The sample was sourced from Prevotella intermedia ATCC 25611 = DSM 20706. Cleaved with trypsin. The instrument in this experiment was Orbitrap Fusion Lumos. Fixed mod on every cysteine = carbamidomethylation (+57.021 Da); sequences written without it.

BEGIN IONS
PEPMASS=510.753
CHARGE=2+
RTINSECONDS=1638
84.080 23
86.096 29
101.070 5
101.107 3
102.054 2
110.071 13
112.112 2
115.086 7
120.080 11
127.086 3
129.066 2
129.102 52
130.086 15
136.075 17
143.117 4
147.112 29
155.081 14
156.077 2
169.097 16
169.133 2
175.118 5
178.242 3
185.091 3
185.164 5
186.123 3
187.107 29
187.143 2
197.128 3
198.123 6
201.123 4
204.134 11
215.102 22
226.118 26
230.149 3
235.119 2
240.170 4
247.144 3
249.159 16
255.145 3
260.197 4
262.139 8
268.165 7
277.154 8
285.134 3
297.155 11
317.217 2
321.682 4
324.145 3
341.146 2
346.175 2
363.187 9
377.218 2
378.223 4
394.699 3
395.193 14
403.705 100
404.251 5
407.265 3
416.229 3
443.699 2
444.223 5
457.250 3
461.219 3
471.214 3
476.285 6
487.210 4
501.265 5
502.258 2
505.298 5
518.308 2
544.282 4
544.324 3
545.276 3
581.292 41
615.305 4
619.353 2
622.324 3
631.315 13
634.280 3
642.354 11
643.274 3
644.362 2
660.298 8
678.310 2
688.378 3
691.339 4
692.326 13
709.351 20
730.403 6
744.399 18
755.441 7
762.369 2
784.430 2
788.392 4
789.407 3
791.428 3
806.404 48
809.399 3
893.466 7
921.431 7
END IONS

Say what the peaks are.
147.112 -> y1+ +K | 262.139 -> y2+ +D | 363.187 -> y3+ +T | 581.292 -> y5+ +AF | 709.351 -> y6+ +Q | 806.404 -> y7+ +P | 403.705 -> y7++ | 921.431 -> y8+ +D | 461.219 -> y8++ | 215.102 -> b2+ +VD | 129.102 -> y1-H2O+ | 130.086 -> y1-NH3+ | 691.339 -> y6-H2O+ | 692.326 -> y6-NH3+ | 346.175 -> y6-H2O++ | 788.392 -> y7-H2O+ | 394.699 -> y7-H2O++ | 395.193 -> y7-NH3++ | 187.107 -> a2+ | 198.123 -> PQ-CO internal | 226.118 -> PQ internal | 297.155 -> PQA internal | 341.146 -> DPQ internal | 444.223 -> PQAF internal | 660.298 -> PQAFTD internal | 84.080 -> K-NH3 immonium | 101.070 -> Q immonium | 101.107 -> K immonium | 120.080 -> F immonium

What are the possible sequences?
#1 VDPQAFTDK | near certain, 99%
Likely also present: KYWHFIK [z=2] - 260.197 -> y2+ | 407.265 -> y3+ | 544.324 -> y4+ | 615.305 -> b4+ | 730.403 -> y5+ | 762.369 -> b5+ | 893.466 -> y6+